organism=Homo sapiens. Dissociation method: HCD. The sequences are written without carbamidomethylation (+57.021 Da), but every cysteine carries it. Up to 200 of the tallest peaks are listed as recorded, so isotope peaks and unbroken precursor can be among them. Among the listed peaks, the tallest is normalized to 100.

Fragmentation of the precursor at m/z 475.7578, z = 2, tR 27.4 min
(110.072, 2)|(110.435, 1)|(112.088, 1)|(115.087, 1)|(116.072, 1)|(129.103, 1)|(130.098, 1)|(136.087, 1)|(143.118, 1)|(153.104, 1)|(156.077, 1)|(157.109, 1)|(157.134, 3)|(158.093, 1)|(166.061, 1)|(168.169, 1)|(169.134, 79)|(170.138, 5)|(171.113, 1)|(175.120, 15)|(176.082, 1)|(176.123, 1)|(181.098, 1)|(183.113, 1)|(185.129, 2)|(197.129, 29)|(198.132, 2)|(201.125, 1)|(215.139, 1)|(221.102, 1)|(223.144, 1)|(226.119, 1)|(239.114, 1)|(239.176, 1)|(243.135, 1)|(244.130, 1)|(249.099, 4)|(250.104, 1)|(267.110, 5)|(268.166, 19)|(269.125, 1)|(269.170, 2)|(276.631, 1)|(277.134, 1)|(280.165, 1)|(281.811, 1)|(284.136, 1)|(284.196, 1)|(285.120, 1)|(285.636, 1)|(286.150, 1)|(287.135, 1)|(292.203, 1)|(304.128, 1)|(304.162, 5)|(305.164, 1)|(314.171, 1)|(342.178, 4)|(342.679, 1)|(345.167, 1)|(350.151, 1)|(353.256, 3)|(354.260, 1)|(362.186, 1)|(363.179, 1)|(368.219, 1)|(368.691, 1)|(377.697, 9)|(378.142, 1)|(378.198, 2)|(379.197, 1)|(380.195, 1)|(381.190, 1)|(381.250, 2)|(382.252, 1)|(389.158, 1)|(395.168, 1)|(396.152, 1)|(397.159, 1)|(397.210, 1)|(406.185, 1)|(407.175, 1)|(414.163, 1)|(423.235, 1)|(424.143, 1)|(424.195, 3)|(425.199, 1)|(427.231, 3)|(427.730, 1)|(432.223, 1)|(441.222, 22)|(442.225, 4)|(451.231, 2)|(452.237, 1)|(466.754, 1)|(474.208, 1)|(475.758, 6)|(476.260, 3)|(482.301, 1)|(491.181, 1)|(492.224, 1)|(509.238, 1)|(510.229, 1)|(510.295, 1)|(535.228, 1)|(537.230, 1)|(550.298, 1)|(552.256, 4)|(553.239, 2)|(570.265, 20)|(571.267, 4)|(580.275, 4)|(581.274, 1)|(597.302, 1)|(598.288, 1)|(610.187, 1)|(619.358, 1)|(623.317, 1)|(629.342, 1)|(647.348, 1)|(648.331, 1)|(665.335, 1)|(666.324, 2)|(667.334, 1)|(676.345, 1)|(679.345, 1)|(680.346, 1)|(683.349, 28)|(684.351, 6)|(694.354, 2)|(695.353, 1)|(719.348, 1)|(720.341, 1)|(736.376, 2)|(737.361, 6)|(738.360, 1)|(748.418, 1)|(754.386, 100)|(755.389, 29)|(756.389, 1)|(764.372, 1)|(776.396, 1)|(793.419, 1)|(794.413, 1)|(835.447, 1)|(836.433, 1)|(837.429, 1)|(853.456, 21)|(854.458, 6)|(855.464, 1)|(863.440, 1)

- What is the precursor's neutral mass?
  With 1.00728 as the proton mass, (m/z − 1.00728) × 2 = 949.501 Da.

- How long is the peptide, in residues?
  Length: 8 residues.

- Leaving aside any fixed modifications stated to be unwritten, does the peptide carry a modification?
  None.

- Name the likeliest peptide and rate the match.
  PVALEHER (99%)

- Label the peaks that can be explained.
  110.072	H immonium
112.088	R-NH3 immonium
143.118	internal-VA-CO
157.109	y1-H2O
157.134	internal-AL-CO
158.093	y1-NH3
169.134	a2
170.138	a2+i
171.113	internal-VA
175.120	y1
176.123	y1+i
185.129	internal-AL
197.129	b2
198.132	b2+i
215.139	internal-LE-CO
239.114	internal-EH-CO
243.135	internal-LE
249.099	internal-EH-H2O
250.104	internal-EH-H2O+i
267.110	internal-EH
268.166	b3
269.170	b3+i
276.631	y4-H2O(2+)
277.134	y4-H2O(2+)+i
284.196	internal-VAL
285.636	y4(2+)
286.150	y2-H2O
287.135	y2-NH3
304.162	y2
305.164	y2+i
314.171	internal-ALE
342.178	y5(2+)
342.679	y5(2+)+i
353.256	a4
354.260	a4+i
368.691	y6-H2O(2+)
377.697	y6(2+)
378.142	internal-EHE-H2O
378.198	y6(2+)+i
380.195	internal-LEH
381.250	b4
382.252	b4+i
396.152	internal-EHE
397.159	internal-EHE+i
424.195	y3-NH3
425.199	y3-NH3+i
427.231	y7(2+)
427.730	y7(2+)+i
441.222	y3
442.225	y3+i
451.231	internal-ALEH
452.237	internal-ALEH+i
466.754	precursor-H2O(2+)
475.758	precursor(2+)
476.260	precursor(2+)+i
482.301	a5
509.238	internal-LEHE
510.295	b5
552.256	y4-H2O
553.239	y4-NH3
570.265	y4
571.267	y4+i
619.358	a6
629.342	b6-H2O
647.348	b6
665.335	y5-H2O
666.324	y5-NH3
683.349	y5
684.351	y5+i
736.376	y6-H2O
737.361	y6-NH3
738.360	y6-NH3+i
754.386	y6
755.389	y6+i
756.389	y6+2i
776.396	b7
835.447	y7-H2O
836.433	y7-NH3
837.429	y7-NH3+i
853.456	y7
854.458	y7+i
855.464	y7+2i

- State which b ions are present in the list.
  b2, b3, b4, b5, b6 and b7.

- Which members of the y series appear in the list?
  y1, y2, y3, y4, y5, y6 and y7.

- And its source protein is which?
  Lysophosphatidylserine lipase ABHD12 (ABHD12, Q8N2K0), residues 7 to 14.